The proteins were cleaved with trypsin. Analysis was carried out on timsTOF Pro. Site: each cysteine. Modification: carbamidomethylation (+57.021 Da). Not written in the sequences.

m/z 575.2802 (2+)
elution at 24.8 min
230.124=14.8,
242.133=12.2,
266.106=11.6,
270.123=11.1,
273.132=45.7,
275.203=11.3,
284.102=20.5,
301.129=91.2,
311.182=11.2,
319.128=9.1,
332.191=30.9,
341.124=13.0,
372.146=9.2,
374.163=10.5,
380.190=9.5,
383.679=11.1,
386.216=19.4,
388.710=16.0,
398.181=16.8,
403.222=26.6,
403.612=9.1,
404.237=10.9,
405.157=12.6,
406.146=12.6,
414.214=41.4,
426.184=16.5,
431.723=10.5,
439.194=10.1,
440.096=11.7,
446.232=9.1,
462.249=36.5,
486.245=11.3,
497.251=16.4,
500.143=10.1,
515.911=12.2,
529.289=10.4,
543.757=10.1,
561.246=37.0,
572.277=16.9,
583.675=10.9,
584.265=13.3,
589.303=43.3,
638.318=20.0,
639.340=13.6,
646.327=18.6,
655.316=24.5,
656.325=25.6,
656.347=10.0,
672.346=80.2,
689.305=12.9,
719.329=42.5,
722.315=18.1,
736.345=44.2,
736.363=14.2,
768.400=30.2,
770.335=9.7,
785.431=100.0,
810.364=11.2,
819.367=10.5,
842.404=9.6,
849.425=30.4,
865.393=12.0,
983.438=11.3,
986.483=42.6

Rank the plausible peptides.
{"YHIM(+15.99)WAGQK": "firm, 99%"}

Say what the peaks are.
[(273.132, "a2"), (301.129, "b2"), (332.191, "y3"), (374.163, "b5^2"), (386.216, "a3"), (398.181, "internal HIM(+15.99)"), (405.157, "internal M(+15.99)WA"), (414.214, "b3"), (497.251, "b4-64"), (561.246, "b4"), (572.277, "y5-17"), (584.265, "internal HIM(+15.99)W"), (589.303, "y5"), (672.346, "y6-64"), (736.345, "y6"), (785.431, "y7-64"), (849.425, "y7"), (986.483, "y8")]

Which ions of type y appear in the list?
y3, y5, y6, y7 and y8.

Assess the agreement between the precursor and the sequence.
From the calculated m/z, 575.2791, an error of +1.9 ppm follows.

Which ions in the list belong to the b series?
b2, b3, b4 and b5.